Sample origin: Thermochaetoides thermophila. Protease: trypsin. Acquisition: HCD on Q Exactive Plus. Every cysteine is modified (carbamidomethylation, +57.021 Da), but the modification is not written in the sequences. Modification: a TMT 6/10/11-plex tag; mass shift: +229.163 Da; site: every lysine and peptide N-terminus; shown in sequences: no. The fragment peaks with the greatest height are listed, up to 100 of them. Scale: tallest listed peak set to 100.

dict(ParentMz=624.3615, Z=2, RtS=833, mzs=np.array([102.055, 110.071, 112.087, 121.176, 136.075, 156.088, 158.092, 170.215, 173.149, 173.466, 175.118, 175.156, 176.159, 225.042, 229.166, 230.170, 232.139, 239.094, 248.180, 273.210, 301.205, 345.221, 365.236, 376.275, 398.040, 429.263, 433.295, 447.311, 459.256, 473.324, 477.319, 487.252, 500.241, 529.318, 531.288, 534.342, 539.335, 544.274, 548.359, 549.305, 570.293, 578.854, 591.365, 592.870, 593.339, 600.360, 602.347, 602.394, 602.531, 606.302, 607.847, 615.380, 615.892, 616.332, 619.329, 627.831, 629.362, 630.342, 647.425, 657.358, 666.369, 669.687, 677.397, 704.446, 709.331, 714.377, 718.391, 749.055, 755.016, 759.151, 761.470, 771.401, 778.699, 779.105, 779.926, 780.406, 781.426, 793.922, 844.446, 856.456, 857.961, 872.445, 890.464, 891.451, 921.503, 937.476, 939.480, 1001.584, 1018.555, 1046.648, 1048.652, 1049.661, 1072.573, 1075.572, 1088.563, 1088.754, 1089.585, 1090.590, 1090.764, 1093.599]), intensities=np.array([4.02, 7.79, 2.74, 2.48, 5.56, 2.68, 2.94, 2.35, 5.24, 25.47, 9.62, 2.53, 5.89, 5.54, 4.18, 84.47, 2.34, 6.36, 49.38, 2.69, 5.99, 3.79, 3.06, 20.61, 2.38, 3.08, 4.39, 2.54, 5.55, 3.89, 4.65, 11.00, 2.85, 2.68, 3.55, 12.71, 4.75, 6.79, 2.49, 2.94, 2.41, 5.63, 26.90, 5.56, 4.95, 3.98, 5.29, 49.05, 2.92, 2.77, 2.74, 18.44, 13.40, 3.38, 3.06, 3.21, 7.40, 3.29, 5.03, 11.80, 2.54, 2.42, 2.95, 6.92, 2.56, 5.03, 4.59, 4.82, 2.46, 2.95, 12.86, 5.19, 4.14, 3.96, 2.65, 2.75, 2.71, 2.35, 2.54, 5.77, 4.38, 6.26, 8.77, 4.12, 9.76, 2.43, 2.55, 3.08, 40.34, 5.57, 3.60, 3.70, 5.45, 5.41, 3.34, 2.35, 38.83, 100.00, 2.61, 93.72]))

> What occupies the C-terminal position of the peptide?
K, lysine.

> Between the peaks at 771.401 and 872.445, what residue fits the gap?
Between the peaks lies a gap of 101.044, matching threonine (T), for which the residue mass is 101.048.

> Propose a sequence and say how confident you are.
- PCGLGGTK (confidence 99%)

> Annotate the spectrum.
230.170 = tag ion; 376.275 = y1; 459.256 = a2; 477.319 = y2; 487.252 = b2; 534.342 = y3; 544.274 = b3; 591.365 = y4; 629.362 = a4; 657.358 = b4; 704.446 = y5; 714.377 = b5; 761.470 = y6; 771.401 = b6; 872.445 = b7; 921.503 = y7

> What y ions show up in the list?
y1, y2, y3, y4, y5, y6 and y7.

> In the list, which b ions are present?
b2, b3, b4, b5, b6 and b7.

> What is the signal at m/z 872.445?
It is b7 at m/z 872.445: the first 7 residues (PCGLGGT), charge 1+.

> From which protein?
GTP-binding protein RHO3 (CTHT_0001180, G0RZ01, Chaetomium thermophilum), residues 2 to 9.